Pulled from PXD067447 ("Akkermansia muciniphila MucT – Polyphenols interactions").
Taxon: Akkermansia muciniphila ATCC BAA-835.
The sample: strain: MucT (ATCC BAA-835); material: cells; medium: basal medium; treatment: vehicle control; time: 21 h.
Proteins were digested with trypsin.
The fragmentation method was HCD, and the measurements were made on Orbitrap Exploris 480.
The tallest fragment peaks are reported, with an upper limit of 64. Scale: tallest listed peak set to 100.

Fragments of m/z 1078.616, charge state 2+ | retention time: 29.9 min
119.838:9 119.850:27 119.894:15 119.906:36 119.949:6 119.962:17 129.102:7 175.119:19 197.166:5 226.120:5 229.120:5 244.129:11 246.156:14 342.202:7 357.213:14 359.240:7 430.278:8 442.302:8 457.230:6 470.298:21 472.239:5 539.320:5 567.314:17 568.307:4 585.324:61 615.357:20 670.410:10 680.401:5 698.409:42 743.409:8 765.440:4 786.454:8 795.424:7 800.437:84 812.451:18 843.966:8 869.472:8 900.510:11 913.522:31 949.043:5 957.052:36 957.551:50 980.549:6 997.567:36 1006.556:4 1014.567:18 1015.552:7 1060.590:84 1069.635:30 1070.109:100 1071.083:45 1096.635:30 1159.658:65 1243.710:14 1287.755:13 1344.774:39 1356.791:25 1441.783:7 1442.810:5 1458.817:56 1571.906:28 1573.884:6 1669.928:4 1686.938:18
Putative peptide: KDLLDINGKVFIGQGQAIAR
Confidence: 99%
Modified residues: none | Elemental formula: C96H162N28O28 | Explained intensity: 81% | Cleavages seen: 18 of 19 | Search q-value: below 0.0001 | Organism: Akkermansia muciniphila | Precursor neutral mass: 2155.217 Da | Order taken from the database: G15-Q16
Matched peaks: y1 (175.119), b2-H2O (226.120), int DL (229.120), b2 (244.129), y2 (246.156), int DLL (342.202), b3 (357.213), y3 (359.240), y4 (430.278), a4 (442.302), int DLLD (457.230), b4 (470.298), b5-H2O (567.314), b5 (585.324), y6 (615.357), a6 (670.410), b6-H2O (680.401), b6 (698.409), y7 (743.409), y15²⁺ (786.454), b7-NH3 (795.424), y8 (800.437), b7 (812.451), y16²⁺ (843.966), b8 (869.472), y17²⁺ (900.510), y9 (913.522), y18²⁺ (957.052), y18²⁺ 13C (957.551), b9-NH3 (980.549), b9 (997.567), y19²⁺ (1014.567), y10 (1060.590), p-NH3²⁺ (1070.109), b10 (1096.635), y11 (1159.658), b11 (1243.710), y12 (1287.755), y13 (1344.774), b12 (1356.791), y14-NH3 (1441.783), y14 (1458.817), y15 (1571.906), y16 (1686.938)